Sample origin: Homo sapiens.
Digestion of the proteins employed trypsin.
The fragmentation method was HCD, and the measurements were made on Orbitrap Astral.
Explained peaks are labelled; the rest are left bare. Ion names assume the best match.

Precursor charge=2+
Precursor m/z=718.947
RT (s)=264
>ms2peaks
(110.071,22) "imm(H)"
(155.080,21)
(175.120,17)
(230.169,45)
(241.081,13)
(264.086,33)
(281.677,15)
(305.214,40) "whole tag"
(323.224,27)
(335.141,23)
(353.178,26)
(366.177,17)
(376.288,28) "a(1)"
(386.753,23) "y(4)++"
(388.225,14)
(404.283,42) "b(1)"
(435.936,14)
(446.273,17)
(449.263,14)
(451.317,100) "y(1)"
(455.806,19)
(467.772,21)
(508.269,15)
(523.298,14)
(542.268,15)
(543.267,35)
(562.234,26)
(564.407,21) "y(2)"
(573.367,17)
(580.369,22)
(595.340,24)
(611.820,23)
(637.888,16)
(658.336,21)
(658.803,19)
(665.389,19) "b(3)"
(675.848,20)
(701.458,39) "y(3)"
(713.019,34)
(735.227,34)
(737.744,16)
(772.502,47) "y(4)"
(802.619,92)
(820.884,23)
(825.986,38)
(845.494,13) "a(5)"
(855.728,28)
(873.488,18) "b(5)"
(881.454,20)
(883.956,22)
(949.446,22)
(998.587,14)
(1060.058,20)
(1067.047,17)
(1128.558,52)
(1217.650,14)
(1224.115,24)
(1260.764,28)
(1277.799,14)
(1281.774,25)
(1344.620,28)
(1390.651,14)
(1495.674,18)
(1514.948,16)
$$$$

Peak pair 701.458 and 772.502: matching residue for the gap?
Between the peaks lies a gap of 71.044, matching alanine (A), for which the residue mass is 71.037.

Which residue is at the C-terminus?
That is lysine (K).

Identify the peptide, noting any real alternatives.
(+304.21)-VFNAHIK(+304.21)
Confidence: 95%
Competing matches: none in contention

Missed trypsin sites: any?
Zero missed sites.

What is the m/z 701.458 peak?
You are looking at y(3) at m/z 701.458, which corresponds to the last 3 residues (HIK), charge 1+.

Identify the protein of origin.
Dihydrolipoyllysine-residue acetyltransferase component of pyruvate dehydrogenase complex, mitochondrial (DLAT, P10515), residues 526 to 532.